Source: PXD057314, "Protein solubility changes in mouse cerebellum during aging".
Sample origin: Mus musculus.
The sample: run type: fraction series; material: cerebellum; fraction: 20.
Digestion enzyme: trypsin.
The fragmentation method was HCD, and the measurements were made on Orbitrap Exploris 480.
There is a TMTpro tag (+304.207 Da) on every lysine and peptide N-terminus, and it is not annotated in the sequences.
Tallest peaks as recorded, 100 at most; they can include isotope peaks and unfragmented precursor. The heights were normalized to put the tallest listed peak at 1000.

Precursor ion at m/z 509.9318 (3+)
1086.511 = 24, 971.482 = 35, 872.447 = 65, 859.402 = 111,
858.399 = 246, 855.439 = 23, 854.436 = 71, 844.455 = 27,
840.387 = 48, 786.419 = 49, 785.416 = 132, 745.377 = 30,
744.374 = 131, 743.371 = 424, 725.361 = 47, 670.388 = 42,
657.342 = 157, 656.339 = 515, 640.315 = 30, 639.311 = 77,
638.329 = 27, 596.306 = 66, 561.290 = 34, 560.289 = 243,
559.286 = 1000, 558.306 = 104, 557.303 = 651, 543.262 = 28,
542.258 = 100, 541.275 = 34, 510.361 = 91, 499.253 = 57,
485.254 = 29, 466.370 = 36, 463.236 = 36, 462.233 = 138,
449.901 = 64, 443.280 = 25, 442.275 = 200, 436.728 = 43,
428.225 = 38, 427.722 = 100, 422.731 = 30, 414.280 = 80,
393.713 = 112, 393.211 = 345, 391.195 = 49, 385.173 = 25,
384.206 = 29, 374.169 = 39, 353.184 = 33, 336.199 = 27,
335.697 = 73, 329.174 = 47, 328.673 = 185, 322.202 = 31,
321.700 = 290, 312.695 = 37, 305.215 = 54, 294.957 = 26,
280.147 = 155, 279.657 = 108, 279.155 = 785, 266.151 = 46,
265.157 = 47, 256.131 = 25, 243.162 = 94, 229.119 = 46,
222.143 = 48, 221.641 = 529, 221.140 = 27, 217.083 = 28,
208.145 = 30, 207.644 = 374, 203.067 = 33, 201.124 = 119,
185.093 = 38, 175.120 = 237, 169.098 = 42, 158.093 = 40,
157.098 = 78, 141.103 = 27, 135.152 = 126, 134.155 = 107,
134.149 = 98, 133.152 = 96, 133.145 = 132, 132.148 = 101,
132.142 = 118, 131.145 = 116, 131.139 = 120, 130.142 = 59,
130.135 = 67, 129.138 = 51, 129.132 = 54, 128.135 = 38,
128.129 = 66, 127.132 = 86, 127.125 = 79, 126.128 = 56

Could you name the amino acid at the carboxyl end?
Arginine, written R.

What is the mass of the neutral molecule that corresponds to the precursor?
Neutral mass: 1526.774 Da; formula: (m/z − 1.00728) × 3.

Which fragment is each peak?
126.128 reporter, 127.125 reporter, 127.132 reporter, 128.129 reporter, 128.135 reporter, 129.132 reporter, 129.138 reporter, 130.135 reporter, 130.142 reporter, 131.139 reporter, 131.145 reporter, 132.142 reporter, 132.148 reporter, 133.145 reporter, 133.152 reporter, 134.149 reporter, 134.155 reporter, 135.152 reporter, 141.103 internal-PA-CO, 157.098 internal-SP-CO, 158.093 y1-NH3, 169.098 internal-PA, 175.120 y1, 185.093 internal-SP, 201.124 internal-DI-CO, 203.067 internal-DS, 217.083 internal-SE, 221.641 b1++, 222.143 b1++ M+1, 229.119 internal-DI, 256.131 internal-PAS, 266.151 internal-PPA, 279.155 b2++, 279.657 b2++ M+1, 280.147 y5++, 305.215 intact tag, 328.673 y6++, 329.174 y6++ M+1, 335.697 b3++, 336.199 b3++ M+1, 353.184 internal-SPPA, 374.169 y3-NH3, 384.206 b4-H2O++, 385.173 internal-PASE, 391.195 y3, 393.211 b4++, 393.713 b4++ M+1, 414.280 a1, 427.722 b5-H2O++, 428.225 b5-H2O++ M+1, 436.728 b5++, 442.275 b1, 443.280 b1 M+1, 462.233 y4, 463.236 y4 M+1, 485.254 b6++, 541.275 y5-H2O, 542.258 y5-NH3, 543.262 y5-NH3 M+1, 557.303 b2, 558.306 b2 M+1, 559.286 y5, 560.289 y5 M+1, 561.290 y5 M+2, 638.329 y6-H2O, 639.311 y6-NH3, 640.315 y6-NH3 M+1, 656.339 y6, 657.342 y6 M+1, 670.388 b3, 725.361 y7-H2O, 743.371 y7, 744.374 y7 M+1, 745.377 y7 M+2, 785.416 b4, 786.419 b4 M+1, 840.387 y8-H2O, 844.455 a5, 854.436 b5-H2O, 855.439 b5-H2O M+1, 858.399 y8, 859.402 y8 M+1, 872.447 b5, 971.482 y9, 1086.511 y10

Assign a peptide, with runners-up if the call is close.
HDIDSPPASER
Confidence in the match: almost certain, 99%
Runners-up: none

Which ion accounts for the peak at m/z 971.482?
The signal at m/z 971.482 is annotated y9: the last 9 residues (IDSPPASER), charge 1+.